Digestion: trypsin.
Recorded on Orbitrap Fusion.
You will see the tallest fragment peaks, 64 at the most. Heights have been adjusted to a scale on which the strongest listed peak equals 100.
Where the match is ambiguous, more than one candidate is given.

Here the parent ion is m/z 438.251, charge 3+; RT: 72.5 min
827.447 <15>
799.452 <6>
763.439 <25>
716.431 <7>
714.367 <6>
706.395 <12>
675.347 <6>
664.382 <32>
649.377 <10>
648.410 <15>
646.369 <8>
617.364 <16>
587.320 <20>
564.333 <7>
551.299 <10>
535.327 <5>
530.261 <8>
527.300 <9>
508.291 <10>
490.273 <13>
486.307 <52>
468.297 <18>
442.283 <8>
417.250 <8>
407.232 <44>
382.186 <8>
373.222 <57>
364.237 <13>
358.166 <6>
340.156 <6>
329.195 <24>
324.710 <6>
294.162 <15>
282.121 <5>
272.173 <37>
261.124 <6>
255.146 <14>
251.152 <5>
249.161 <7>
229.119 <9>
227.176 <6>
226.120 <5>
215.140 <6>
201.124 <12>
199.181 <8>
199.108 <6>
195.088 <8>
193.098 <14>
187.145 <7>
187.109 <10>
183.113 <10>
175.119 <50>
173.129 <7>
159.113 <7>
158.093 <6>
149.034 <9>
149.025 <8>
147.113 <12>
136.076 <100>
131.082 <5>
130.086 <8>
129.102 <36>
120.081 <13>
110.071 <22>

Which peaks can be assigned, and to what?
110.071,Imm-H
136.076,Imm-Y
158.093,y1-NH3
159.113,internal-SV-CO
175.119,y1
187.109,internal-SV
187.145,internal-LT-CO
195.088,internal-HG
199.108,internal-TP
199.181,a2
215.140,internal-LT
227.176,b2
251.152,internal-LH
255.146,y2-NH3
272.173,y2
282.121,internal-HGS
364.237,b3
373.222,y3
468.297,y4-H2O
486.307,y4
508.291,b5
646.369,b7-H2O
649.377,y5
664.382,b7
706.395,y6
799.452,a8
827.447,b8

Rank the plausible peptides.
ILHGSVGYLTPR, 0.99